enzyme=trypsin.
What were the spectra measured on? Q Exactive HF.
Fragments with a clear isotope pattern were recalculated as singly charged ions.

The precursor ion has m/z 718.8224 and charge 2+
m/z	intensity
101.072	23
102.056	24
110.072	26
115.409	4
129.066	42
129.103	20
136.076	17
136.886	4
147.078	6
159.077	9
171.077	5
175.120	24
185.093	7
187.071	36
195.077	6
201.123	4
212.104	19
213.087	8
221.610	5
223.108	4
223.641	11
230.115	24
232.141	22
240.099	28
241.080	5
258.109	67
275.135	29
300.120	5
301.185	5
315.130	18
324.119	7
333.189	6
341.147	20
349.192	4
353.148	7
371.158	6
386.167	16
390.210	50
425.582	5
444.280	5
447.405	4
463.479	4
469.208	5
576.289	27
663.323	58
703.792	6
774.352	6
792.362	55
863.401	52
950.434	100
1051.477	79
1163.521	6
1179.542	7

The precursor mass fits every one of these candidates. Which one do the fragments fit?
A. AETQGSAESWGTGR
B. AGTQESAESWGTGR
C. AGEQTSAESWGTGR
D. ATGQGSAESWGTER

Candidate C. Match counts for b and y ions: 9 for A, 11 for B, 14 for C and 2 for D.

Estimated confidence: 99%
Explained peaks:
ion	m/z
a2	101.072
imm(E)	102.056
b2	129.066
int(SA)	159.077
y1	175.120
int(GE)	187.071
a3	230.115
y2	232.141
b3-18	240.099
b3	258.109
int(GEQ)	315.130
y3	333.189
b4	386.167
y4	390.210
b5-18	469.208
y5	576.289
y6	663.323
y7-18	774.352
y7	792.362
y8	863.401
y9	950.434
y10	1051.477
y11	1179.542